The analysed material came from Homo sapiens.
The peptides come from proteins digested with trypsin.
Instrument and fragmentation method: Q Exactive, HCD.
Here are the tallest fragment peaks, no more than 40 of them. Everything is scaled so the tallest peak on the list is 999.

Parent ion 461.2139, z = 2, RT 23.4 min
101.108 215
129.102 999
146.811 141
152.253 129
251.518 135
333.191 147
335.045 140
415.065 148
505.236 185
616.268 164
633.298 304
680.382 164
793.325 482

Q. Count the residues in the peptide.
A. A total of 8 residues.

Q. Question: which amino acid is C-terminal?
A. Arginine (R)

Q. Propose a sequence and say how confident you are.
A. KC[+57.0215]QGDASR (99%)

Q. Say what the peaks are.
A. a1 = 101.108 | y3 = 333.191 | y5 = 505.236 | y6-NH3 = 616.268 | y6 = 633.298 | y7 = 793.325